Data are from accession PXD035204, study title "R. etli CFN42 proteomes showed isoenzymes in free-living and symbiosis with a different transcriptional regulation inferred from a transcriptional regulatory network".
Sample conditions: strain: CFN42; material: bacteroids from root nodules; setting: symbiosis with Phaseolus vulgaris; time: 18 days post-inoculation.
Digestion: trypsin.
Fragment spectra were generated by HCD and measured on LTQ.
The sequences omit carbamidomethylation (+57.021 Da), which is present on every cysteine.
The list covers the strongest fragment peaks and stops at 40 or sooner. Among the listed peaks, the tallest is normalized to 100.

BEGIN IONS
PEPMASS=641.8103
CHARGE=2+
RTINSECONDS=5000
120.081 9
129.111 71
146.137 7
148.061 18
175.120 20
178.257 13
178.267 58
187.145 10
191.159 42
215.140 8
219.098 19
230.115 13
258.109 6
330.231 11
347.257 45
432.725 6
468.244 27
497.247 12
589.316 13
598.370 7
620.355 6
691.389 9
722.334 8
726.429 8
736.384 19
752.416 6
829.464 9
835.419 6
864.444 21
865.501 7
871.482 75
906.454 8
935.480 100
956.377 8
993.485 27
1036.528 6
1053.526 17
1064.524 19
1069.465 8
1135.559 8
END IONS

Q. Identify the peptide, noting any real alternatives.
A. RLMSTFQEAAE (prob. 99%)

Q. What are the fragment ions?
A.
120.081,imm F
148.061,y_1
219.098,y_2
432.725,b_7^2
497.247,b_8^2
589.316,b_5
736.384,b_6
864.444,b_7
993.485,b_8
1036.528,a_9
1064.524,b_9
1135.559,b_10